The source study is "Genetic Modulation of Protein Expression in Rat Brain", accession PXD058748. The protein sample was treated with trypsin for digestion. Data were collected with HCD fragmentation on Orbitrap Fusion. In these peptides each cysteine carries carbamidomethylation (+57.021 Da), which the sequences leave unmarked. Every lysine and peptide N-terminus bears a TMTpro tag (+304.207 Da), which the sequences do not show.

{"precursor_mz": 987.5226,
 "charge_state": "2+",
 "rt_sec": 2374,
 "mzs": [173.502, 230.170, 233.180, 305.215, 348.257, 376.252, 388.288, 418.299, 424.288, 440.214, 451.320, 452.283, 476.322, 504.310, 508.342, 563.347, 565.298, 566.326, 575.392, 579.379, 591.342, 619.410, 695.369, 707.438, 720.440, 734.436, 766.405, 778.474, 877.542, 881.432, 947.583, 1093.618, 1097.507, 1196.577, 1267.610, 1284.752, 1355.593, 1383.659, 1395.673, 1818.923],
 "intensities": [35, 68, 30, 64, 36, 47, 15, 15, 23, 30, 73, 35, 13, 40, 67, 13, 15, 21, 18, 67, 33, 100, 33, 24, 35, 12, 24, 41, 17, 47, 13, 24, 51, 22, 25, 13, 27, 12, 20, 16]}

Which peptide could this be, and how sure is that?
FNEADSEVAQAGK (secure, 99%)

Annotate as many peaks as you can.
  451.32 y1 +K
  508.34 y2 +G
  579.38 y3 +A
  707.44 y4 +Q
  778.47 y5 +A
  877.54 y6 +V
  1093.62 y8 +SE
  452.28 b1 +F
  566.33 b2 +N
  695.37 b3 +E
  766.41 b4 +A
  881.43 b5 +D
  1097.51 b7 +SE
  1196.58 b8 +V
  1267.61 b9 +A
  1395.67 b10 +Q
  424.29 a1
  305.22 cleaved tag

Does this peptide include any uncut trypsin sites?
Missed sites: 0.